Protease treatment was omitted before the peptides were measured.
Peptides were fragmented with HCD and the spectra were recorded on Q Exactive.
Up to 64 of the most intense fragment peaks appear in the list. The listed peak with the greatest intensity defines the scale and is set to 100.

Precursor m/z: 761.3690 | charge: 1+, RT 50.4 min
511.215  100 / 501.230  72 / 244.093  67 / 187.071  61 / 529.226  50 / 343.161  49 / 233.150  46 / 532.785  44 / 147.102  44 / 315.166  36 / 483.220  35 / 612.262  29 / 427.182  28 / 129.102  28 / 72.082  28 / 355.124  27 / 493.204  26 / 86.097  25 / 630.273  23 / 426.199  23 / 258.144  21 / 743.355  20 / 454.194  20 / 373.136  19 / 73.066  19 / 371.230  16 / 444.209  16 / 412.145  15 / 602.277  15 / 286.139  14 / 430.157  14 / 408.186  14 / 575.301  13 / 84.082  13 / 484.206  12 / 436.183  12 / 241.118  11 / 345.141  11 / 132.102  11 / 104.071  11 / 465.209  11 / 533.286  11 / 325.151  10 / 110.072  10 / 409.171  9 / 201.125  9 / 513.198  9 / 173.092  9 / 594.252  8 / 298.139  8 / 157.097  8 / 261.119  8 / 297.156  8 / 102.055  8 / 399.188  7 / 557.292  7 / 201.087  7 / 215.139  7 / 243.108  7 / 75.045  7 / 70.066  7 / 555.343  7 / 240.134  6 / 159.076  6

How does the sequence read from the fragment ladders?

For precursor m/z 761.3690 and charge 1+: neutral mass 760.362 Da.

y series (read from the C-terminus; start 19.018, water plus a proton):
y1 132.102: +113.084 = L/I
y2 233.150: +101.048 = T
y? 575.301: +342.151 = an open gap
Beyond the last y ion, up to the whole peptide (MH+): 186.07 = perhaps W, or A + D, or E + G (order unknown)

From the N-terminus, the b series, with one proton (1.007) as its origin:
b? 187.071: +186.064 = perhaps W, or A + D, or E + G (order unknown)
b? 244.093: +57.022 = G
b? 373.136: +129.043 = E
b? 430.157: +57.021 = G
b? 529.226: +99.069 = V
b? 630.273: +101.047 = T
Final b -> MH+ less water: 113.09 = L/I

That gives <gap 186.064>GEGVTL; these steps do not settle the rest. L is written for L/I.

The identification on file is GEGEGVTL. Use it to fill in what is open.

- GE: calculated 186.064, observed 186.064
Calculated mass 760.360 Da; observed 760.362 Da.

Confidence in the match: 0.99
Ions assigned: y1 (132.102); y2 (233.150); y6 (575.301); b2 (187.071); b3 (244.093); b4 (373.136); b5 (430.157); b6 (529.226); b7 (630.273); y2-H2O (215.139); y4-H2O (371.230); y6-H2O (557.292); b4-H2O (355.124); b5-H2O (412.145); b6-H2O (511.215); b7-H2O (612.262); a2 (159.076); a4 (345.141); a6 (501.230); a7 (602.277); p-H2O (743.355); internal-GV-CO (129.102); internal-GV (157.097); internal-VT (201.125); internal-GVT-H2O (240.134); internal-GVT (258.144); internal-EGV (286.139); internal-GEGV (343.161); imm(V) (72.082); imm(L/I) (86.097); imm(E) (102.055)